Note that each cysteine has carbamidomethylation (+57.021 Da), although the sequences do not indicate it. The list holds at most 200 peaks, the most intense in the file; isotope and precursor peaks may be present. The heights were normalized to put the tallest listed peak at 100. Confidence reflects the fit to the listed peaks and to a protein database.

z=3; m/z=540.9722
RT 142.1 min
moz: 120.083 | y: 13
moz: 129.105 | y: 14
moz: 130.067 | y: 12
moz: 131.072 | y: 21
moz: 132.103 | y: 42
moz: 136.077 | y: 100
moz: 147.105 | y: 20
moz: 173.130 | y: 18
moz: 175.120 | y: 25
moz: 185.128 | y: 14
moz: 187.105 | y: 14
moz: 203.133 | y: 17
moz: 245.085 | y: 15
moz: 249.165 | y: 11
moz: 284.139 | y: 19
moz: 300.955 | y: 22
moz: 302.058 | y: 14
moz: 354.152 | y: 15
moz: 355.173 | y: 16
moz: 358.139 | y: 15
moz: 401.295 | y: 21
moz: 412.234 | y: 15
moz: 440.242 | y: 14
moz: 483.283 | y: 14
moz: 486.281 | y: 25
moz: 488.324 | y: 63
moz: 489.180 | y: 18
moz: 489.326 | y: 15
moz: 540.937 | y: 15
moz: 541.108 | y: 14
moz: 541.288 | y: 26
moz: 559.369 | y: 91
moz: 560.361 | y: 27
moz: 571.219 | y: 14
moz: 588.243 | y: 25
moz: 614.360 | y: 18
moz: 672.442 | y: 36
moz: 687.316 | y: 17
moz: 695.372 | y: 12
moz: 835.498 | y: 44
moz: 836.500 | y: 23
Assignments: y1 +R at 175.120, y3 +LI at 401.295, y4 +S at 488.324, y5 +A at 559.369, y6 +L at 672.442, y7 +Y at 835.498, b3 +NDQ at 358.139, b4 +M at 489.180, b5 +V at 588.243, b6 +V at 687.316, b5-NH3 at 571.219, int(LA) at 185.128, immonium Y at 136.077, y4 isotope at 489.326, y7 isotope at 836.500
Potential peptides:
* NDQMVVVYLASLIR | almost certain
Modifications: none | Chemical formula: C72H121N19O21S | Precursor error: +14.9 ppm | Explained intensity: 53% | Bond coverage: 10 of 13 | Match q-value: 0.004 | Source protein: 26S proteasome non-ATPase regulatory subunit 7 (PSMD7, P51665) | Neutral mass: 1619.895 Da | Residues the ladder does not order: N1-Q3

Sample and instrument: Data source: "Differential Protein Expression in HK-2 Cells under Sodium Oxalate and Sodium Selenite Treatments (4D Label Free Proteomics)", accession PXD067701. Sample origin: Homo sapiens. Experimental condition: strain: HK-2; material: cells; treatment: sodium oxalate. Proteolysis: trypsin. Precursors were fragmented using HCD; instrument: Q Exactive.